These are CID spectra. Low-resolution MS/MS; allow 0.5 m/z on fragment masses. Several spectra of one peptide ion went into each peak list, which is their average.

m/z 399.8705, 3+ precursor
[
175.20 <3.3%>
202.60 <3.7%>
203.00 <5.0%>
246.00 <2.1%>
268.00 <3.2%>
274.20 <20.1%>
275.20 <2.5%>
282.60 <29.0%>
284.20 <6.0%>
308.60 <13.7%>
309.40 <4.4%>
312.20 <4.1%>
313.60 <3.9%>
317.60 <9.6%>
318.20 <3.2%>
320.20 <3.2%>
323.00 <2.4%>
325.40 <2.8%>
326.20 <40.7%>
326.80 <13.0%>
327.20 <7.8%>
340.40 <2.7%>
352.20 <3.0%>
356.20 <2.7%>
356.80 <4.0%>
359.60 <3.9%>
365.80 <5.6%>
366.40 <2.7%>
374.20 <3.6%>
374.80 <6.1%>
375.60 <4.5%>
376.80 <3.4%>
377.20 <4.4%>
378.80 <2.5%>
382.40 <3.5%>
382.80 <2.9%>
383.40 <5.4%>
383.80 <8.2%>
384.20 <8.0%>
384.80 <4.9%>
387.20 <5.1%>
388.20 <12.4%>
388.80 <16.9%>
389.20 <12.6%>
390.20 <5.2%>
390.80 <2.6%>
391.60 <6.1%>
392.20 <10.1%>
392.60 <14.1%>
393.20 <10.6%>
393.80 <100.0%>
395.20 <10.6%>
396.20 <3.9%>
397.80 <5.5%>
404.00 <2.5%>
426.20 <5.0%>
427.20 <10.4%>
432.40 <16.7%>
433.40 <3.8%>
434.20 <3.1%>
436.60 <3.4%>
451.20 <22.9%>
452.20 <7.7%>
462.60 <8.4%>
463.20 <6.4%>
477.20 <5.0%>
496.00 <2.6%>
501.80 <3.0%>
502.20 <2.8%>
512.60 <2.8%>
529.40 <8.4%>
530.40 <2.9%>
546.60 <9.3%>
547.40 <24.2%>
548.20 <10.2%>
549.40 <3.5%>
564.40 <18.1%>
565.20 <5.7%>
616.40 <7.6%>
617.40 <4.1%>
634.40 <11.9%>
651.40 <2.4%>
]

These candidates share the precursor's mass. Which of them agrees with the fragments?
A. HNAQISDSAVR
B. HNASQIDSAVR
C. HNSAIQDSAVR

Candidate A, HNAQISDSAVR.

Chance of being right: 0.99
Identified fragments: 175.20 is y1 | 432.40 is y4 | 547.40 is y5 | 634.40 is y6 | 451.20 is b4 | 564.40 is b5 | 282.60 is b5^2 | 651.40 is b6 | 326.20 is b6^2 | 383.80 is b7^2 | 427.20 is b8^2 | 529.40 is y5-H2O | 274.20 is y2 or y5^2 | 393.80 is precursor-H2O^3 | 433.40 is y4 M+1 | 452.20 is b4 M+1 | 530.40 is y5-H2O M+1